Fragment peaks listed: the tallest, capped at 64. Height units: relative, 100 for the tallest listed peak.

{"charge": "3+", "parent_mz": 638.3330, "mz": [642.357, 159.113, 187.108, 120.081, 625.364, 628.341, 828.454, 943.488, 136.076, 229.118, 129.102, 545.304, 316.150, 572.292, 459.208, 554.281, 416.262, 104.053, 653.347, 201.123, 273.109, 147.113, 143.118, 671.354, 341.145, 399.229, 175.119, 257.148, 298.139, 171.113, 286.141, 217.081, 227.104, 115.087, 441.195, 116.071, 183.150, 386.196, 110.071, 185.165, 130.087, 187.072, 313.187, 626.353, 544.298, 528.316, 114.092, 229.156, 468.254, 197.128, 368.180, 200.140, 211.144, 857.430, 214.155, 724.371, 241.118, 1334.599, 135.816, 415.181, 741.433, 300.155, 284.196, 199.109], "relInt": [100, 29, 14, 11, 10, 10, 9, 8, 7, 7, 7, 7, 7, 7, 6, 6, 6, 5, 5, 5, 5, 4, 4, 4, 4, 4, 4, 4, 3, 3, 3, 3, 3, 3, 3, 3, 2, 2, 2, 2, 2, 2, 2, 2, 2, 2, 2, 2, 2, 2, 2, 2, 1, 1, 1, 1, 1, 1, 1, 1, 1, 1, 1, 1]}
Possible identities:
* SVEE(+14.02)LVADLDSVPE(+14.02)NIR | 0.65
* SVEE(+14.02)LVADLDSVPENIR(+14.02) | 0.20
Positional isomers that this scan does not fully resolve.
Protein's organism: Bacillus subtilis
Neutral mass: 1911.977 Da
Ion assignments (first sequence):
* 175.119 = y1
* 545.304 = y4
* 642.357 = y5
* 741.433 = y6
* 828.454 = y7
* 943.488 = y8
* 187.108 = b2
* 316.150 = b3
* 459.208 = b4
* 572.292 = b5
* 671.354 = b6
* 857.430 = b8
* 298.139 = b3-H2O
* 441.195 = b4-H2O
* 554.281 = b5-H2O
* 653.347 = b6-H2O
* 159.113 = a2
* 544.298 = a5
* 143.118 = int VA-CO
* 171.113 = int VA
* 187.072 = int AD
* 197.128 = int VP
* 201.123 = int VE-CO
* 229.118 = int VE
* 229.156 = int E(+14.02)L-CO
* 241.118 = int PE(+14.02)
* 257.148 = int E(+14.02)L
* 273.109 = int EE(+14.02)
* 284.196 = int LVA
* 286.141 = int VAD
* 300.155 = int ADL
* 415.181 = int ADLD

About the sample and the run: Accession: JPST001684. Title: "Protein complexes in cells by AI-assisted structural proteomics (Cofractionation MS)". In terms of species, the sample is from Bacillus subtilis subsp. subtilis str. 168. Sample details: strain: 168. Protease: trypsin. Instrument: Q Exactive.